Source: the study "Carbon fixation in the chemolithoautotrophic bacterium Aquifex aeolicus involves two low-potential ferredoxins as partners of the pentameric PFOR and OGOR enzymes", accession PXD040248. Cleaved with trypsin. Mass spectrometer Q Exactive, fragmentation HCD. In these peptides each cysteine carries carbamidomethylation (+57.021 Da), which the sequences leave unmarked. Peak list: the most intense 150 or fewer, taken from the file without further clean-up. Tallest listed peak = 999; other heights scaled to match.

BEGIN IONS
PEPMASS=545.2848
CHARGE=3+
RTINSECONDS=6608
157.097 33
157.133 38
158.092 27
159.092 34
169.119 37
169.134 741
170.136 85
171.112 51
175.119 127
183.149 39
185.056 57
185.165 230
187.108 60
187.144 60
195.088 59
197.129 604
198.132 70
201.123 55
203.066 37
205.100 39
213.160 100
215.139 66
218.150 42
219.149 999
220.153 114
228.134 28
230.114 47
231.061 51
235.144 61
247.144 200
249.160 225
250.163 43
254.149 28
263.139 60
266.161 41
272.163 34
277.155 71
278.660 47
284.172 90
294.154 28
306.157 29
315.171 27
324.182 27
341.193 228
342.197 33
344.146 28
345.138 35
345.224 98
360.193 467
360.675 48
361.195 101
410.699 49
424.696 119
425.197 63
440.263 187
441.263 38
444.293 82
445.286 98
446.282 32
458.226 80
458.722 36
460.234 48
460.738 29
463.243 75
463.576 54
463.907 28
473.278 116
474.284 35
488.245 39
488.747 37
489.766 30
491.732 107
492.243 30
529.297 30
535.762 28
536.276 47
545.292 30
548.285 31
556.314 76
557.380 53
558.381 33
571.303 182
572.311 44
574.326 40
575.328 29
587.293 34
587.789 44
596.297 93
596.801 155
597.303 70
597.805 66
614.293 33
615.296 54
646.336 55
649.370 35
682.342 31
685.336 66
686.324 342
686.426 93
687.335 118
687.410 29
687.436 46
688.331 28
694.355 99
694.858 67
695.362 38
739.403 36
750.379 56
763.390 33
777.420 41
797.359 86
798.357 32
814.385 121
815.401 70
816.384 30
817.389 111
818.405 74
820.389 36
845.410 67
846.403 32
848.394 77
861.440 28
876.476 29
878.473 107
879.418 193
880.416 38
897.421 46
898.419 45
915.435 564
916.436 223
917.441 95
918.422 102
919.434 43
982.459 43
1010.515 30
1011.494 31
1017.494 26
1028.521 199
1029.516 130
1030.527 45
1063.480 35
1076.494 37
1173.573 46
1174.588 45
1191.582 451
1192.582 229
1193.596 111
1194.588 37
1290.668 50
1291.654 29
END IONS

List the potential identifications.
1. FVPVYITQDMVGHK: 0.99

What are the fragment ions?
a2+ 219.149
a2+ isotope 220.153
b2+ 247.144
y2-H2O+ 266.161
y2+ 284.172
internal VGH 294.154
y3+ 341.193
y3+ isotope 342.197
internal TQD 345.138
internal PVY 360.193
internal PVY isotope 361.195
internal MVGH 425.197
y4+ 440.263
y4+ isotope 441.263
y8++ 458.226
y12+++ 463.243
y12+++ isotope 463.576
y12+++ 2nd isotope 463.907
internal PVYI 473.278
internal PVYI isotope 474.284
y5+ 571.303
y5+ isotope 572.311
internal PVYIT 574.326
internal PVYIT isotope 575.328
y10-H2O++ 587.293
y10-NH3++ 587.789
y10++ 596.297
y6+ 686.324
y12++ 694.355
y12++ isotope 694.858
y12++ 2nd isotope 695.362
y7-NH3+ 797.359
y7-NH3+ isotope 798.357
y7+ 814.385
y8-H2O+ 897.421
y8-H2O+ isotope 898.419
y8+ 915.435
y8+ isotope 916.436
y8+ 2nd isotope 917.441
y9-H2O+ 1010.515
y9-NH3+ 1011.494
y9+ 1028.521
y9+ isotope 1029.516
y9+ 2nd isotope 1030.527
y10-H2O+ 1173.573
y10+ 1191.582
y10+ isotope 1192.582